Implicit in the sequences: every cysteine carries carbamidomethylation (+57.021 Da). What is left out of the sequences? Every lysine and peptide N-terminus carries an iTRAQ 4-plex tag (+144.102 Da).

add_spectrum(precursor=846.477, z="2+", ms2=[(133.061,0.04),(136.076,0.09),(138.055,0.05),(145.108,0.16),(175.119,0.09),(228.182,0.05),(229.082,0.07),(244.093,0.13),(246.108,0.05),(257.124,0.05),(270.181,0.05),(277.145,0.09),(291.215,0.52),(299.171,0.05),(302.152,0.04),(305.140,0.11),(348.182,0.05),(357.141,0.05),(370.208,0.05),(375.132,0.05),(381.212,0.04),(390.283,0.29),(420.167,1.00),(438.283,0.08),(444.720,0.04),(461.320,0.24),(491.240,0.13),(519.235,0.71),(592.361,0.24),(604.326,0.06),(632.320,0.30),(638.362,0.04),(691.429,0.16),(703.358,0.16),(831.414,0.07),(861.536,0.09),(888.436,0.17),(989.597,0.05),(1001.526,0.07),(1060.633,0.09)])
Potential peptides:
1) CDVIAQGIVMAVK [0.99]
Molecular formula: C68[13C]6H130N18[15N]2O20S2; Calculated mass: 1690.9354 Da; Explained intensity: 84%; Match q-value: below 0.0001; Source protein: Succinate--CoA ligase [ADP-forming] subunit beta, mitochondrial (Sucla2, Q9Z2I9); Position in protein: 384-396
Fragment annotation: 420.17 (b2), 519.24 (b3), 291.22 (y1), 632.32 (b4), 390.28 (y2), 461.32 (y3), 592.36 (y4), 888.44 (b7), 145.11 (tag ion), 703.36 (b5), 691.43 (y5), 491.24 (a3), 305.14 (b1), 861.54 (y7), 277.15 (a1), 1060.63 (y9), 831.41 (b6), 1001.53 (b8), 604.33 (a4), 257.12 (internal-AQG), 270.18 (internal-GIV), 989.60 (y8), 299.17 (internal-QGI), 370.21 (internal-IAQG), 302.15 (internal-VMA)

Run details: Sample organism: Mus musculus. Sample conditions: material: sperm; itraq mix: Cmtm4 knockout and wild type. The enzyme used for digestion was trypsin. Acquisition instrument: Q Exactive.